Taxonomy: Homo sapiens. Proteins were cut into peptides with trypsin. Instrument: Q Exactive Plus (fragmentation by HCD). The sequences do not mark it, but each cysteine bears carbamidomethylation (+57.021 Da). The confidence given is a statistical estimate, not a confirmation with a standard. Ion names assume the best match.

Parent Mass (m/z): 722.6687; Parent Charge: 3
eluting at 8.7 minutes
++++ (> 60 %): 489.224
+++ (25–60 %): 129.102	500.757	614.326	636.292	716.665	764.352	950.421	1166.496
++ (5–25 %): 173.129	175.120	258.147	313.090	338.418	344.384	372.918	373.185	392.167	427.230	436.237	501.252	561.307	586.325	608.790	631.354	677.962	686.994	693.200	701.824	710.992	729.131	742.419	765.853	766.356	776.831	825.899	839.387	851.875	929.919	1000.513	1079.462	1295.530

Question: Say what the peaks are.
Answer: 175.120: y1; 392.167: y3; 489.224: y4; 636.292: y5; 764.352: y6; 950.421: y8; 1079.462: y9; 1166.496: y10; 1295.530: y11; 776.831: y13^2; 373.185: b3; 614.326: b5; 742.419: b6; 436.237: b7^2; 1000.513: b8; 500.757: b8^2; 608.790: b10^2; 701.824: b12^2; 765.853: b13^2; 839.387: b14^2; 427.230: b7-H2O^2; 716.665: p-H2O^3; 258.147: int(KE); 766.356: b13^2 13C

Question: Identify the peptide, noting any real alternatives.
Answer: RSEQLKEESEGEQFPGCR
Confidence: 0.99

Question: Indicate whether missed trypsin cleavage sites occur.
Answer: Missed sites: 2, after R1 and K6.

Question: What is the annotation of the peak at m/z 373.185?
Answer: The peak at m/z 373.185 is assigned to b3, which represents the first 3 residues (RSE), charge 1+.